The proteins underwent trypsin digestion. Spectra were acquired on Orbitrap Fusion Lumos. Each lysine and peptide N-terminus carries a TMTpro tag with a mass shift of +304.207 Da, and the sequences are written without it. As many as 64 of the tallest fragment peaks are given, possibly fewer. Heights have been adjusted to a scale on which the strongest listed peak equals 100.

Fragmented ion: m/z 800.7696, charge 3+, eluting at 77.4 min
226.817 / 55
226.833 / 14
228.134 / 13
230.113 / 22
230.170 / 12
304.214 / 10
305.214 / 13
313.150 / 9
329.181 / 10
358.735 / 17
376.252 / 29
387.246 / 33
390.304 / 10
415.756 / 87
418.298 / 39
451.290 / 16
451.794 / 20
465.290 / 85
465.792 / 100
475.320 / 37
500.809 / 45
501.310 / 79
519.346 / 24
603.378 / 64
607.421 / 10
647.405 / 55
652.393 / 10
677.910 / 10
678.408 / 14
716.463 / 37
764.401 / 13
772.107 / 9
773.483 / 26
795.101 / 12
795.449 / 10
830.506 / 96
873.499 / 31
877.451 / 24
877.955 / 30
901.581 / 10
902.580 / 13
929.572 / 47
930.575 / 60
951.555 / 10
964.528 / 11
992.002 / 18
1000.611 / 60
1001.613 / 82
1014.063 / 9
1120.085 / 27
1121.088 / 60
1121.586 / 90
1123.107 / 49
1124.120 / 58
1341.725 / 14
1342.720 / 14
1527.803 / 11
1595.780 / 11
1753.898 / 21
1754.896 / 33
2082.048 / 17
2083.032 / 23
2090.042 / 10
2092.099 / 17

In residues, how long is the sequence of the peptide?
It has 14 residues.

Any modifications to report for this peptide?
No, none.

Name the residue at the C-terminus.
Arginine, symbol R.

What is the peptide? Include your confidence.
LTQPEWFGWSQEKR (99%)

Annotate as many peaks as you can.
y(2)++	304.214
whole tag	305.214
a(1)	390.304
b(1)	418.298
b(2)	519.346
y(2)	607.421
b(3)	647.405
y(9)++	764.401
precursor-NH3+++	795.101
b(5)	873.499
y(11)++	877.451
y(11)++ iso1	877.955
y(5)	951.555
y(13)++	992.002
y(8)	1341.725
y(8) iso1	1342.720
y(9)	1527.803
y(11)	1753.898
y(11) iso1	1754.896

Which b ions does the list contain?
b1, b2, b3 and b5.

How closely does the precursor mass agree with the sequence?
The error is -0.6 ppm, given a calculated m/z of 800.7700.

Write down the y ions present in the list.
y2, y5, y8, y9, y11 and y13.

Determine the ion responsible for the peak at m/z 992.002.
That's y(13)++ at m/z 992.002, in other words the last 13 residues (TQPEWFGWSQEKR), charge 2+.